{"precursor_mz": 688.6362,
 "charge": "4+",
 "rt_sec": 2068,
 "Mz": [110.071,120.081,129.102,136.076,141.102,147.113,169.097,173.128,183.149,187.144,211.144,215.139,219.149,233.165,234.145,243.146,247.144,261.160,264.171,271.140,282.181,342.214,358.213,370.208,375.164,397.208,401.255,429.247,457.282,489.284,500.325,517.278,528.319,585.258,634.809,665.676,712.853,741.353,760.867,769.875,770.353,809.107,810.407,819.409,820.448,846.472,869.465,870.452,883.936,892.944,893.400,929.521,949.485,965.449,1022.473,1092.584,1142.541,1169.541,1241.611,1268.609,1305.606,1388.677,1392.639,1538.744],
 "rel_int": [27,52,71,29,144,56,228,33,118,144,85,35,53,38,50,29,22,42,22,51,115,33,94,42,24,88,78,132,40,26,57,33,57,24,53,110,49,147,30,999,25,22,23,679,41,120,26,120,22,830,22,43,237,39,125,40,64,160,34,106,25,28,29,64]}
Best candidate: TILEEREKLPLSIHYSTPAWLVR (60%)
Precursor neutral mass: 2750.516 Da
Assignments: {"a2": 187.14, "y21+++": 846.47, "y8": 929.52, "y14++": 820.45, "y9": 1092.58, "b2": 215.14, "imm. Y": 136.08, "imm. H": 110.07}
Probable second peptide in the scan: APIFVGGGVVFGPRPCDYSK (3+, m/z 689.35): y1 147.11, b2 169.10, y2 234.15, b3 282.18, y3 397.21, b4 429.25, b5 528.32, y8 965.45, y9 1022.47, y10 1169.54, y11 1268.61, y15 1538.74

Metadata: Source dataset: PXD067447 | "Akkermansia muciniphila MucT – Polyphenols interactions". Sample: Akkermansia muciniphila ATCC BAA-835. Sample details: strain: MucT (ATCC BAA-835); material: cells; medium: basal medium; treatment: vehicle control; time: 21 h. The digesting enzyme was trypsin. Fragmentation was carried out by HCD, with Orbitrap Exploris 480 as the instrument.